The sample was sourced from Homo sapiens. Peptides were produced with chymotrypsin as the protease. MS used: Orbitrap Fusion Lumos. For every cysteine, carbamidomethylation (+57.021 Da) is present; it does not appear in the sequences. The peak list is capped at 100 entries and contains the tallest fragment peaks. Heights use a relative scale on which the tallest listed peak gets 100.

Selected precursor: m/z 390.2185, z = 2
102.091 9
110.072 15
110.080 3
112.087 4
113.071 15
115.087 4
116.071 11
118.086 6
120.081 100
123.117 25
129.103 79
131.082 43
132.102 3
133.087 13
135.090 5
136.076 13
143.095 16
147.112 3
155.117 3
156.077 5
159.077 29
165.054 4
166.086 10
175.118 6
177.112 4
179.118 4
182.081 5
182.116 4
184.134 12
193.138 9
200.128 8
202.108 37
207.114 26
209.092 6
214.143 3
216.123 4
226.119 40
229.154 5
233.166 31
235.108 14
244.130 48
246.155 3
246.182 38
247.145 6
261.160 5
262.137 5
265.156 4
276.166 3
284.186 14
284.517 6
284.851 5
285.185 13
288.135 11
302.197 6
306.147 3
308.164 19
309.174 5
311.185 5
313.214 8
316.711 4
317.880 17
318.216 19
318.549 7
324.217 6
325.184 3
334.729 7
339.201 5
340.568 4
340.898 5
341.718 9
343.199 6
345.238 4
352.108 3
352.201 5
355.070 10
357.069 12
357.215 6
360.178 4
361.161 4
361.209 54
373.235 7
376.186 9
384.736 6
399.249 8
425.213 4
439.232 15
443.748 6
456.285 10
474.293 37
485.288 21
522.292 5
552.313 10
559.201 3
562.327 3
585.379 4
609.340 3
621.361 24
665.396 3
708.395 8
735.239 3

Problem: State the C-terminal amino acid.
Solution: Valine [V].

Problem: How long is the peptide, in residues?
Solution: The peptide has 7 residues.

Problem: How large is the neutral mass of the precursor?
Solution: Multiplying (m/z − 1.00728) by 2 gives a neutral mass of 778.422 Da.

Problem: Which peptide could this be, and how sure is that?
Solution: ASFIDKV
Assignment confidence: almost certain, 99%

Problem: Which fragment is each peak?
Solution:
118.086	y1
120.081	F immonium
131.082	a2
159.077	b2
229.154	y2-NH3
246.182	y2
288.135	b3-H2O
306.147	b3
311.185	y5²⁺
343.199	y3-H2O
357.215	internal-IDK
361.209	y3
376.186	internal-FID
456.285	y4-H2O
474.293	y4
621.361	y5
708.395	y6